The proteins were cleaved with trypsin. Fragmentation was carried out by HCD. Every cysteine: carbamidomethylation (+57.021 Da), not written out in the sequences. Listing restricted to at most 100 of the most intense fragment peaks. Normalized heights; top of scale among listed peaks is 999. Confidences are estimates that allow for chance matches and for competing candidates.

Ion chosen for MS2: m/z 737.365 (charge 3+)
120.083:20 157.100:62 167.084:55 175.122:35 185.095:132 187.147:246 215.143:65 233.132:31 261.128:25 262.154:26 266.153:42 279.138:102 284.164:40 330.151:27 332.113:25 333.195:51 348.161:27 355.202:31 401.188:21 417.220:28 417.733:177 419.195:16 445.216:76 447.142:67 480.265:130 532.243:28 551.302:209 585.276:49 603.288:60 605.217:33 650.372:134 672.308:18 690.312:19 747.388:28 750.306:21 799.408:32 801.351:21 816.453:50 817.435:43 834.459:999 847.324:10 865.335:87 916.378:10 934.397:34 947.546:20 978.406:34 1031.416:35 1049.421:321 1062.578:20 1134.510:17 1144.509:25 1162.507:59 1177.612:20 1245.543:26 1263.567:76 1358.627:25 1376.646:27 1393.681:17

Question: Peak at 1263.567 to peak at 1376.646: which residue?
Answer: Gap 113.079: leucine or isoleucine (L/I), residue mass 113.084.

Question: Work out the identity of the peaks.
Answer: 175.122 -> y1; 262.154 -> y2; 333.195 -> y3; 480.265 -> y4; 551.302 -> y5; 650.372 -> y6; 834.459 -> y8; 417.733 -> y8(2+); 947.546 -> y9; 1062.578 -> y10; 1177.612 -> y11; 1393.681 -> y13; 215.143 -> b2; 1263.567 -> b12; 1376.646 -> b13; 816.453 -> y8-H2O; 817.435 -> y8-NH3; 799.408 -> b8-H2O; 1245.543 -> b12-H2O; 1358.627 -> b13-H2O; 187.147 -> a2; 157.100 -> int PS-CO; 167.084 -> int PS-H2O; 185.095 -> int PS; 233.132 -> int PY-CO; 261.128 -> int PY; 266.153 -> int PSV-H2O; 284.164 -> int PSV; 330.151 -> int SPY-H2O; 332.113 -> int SED; 348.161 -> int SPY; 355.202 -> int PSVA; 445.216 -> int PSPY; 447.142 -> int SEDD; 603.288 -> int PSPYSA; 120.083 -> imm F

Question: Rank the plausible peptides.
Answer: {"TIPSPYSASEDDIPSVAFASR": "99%"}

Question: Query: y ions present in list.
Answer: y1, y2, y3, y4, y5, y6, y8, y9, y10, y11 and y13.